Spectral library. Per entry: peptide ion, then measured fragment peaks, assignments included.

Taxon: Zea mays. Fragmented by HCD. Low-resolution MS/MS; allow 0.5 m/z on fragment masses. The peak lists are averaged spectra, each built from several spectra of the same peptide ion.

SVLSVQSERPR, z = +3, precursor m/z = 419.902
129.55 38
136.06 73
147.09 30
157.11 19
158.19 22 y1-NH3
159.15 999 a2
160.12 45
173.13 66
175.13 81 y1
181.10 18
183.15 25
185.19 28
187.16 157 b2
201.18 55
212.18 18
214.73 30 y3^2
228.14 34
237.24 17
254.23 29 y2-H2O
255.18 35 y2-NH3
272.25 116 y2
282.26 40 b3-H2O
322.75 22 y5^2
369.33 67 b4-H2O
378.06 46
386.54 55
387.30 17
411.33 40 y3-NH3
428.35 63 y3
436.45 126 y7^2
470.91 40
479.95 432 y8^2
484.49 21
488.36 20
527.58 92 y9-H2O^2
536.50 748 y9^2
540.35 30 y4-NH3
547.43 18
557.43 20 y4
560.41 17
584.44 24
602.47 24
616.47 20
626.54 23
627.41 138 y5-NH3
628.35 28 y5-NH3 M+1
644.45 56 y5
712.45 25
713.38 18
730.49 25
737.44 25
738.43 60
754.50 20
755.48 133 y6-NH3
756.49 37 y6-NH3 M+1
772.52 68 y6
800.52 23
802.44 26
854.56 33 y7-NH3
915.61 35
916.61 19
941.57 63 y8-NH3
942.55 21 y8-NH3 M+1
958.58 18 y8
Match confidence: 99%